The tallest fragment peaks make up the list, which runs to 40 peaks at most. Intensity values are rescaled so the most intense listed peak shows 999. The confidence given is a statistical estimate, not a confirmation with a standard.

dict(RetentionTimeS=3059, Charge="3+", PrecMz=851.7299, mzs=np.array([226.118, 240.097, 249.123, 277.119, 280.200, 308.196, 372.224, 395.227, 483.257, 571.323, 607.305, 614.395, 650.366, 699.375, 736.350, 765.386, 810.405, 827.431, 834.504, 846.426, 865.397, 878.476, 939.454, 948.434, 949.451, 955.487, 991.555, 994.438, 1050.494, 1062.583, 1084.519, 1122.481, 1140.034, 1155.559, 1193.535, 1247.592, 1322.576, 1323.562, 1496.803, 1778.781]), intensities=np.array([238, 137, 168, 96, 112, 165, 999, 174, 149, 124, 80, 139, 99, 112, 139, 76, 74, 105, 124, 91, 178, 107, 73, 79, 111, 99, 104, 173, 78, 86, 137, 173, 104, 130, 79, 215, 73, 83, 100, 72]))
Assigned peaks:
372.224 y(3)
571.323 y(5)
699.375 y(6)
827.431 y(7)
955.487 y(8)
1084.519 y(9)
1155.559 y(10)
277.119 b(2)
483.257 y(4)-NH3
810.405 y(7)-NH3
865.397 b(8)-H2O
994.438 b(9)-H2O
249.123 a(2)
226.118 internal QP
308.196 internal PPI
395.227 internal PPIS
607.305 internal PPISPD
Best candidate: EFPPISPDEEEQAEQQQAQPQK
Reliability: 90%
Elemental formula: C109H165N29O42
Monoisotopic mass: 2552.1667 Da
Precursor error: +0.5 ppm
Matched intensity: 57%
Cleavages seen: 8 of 21
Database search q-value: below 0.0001

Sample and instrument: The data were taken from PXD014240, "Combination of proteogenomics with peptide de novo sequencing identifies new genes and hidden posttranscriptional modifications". The sample was obtained from Sordaria macrospora. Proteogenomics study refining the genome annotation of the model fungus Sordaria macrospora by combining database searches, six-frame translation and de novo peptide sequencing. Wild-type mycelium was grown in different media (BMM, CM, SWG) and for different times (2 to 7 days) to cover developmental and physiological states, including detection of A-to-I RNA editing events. Conditions of this sample: strain: R19027 (wild type); genotype: wild type; genome: PRJNA391581; material: mycelium; time: 7 days; medium: BMM liquid medium; method: trypsin digestion, pH 8. Protease: trypsin.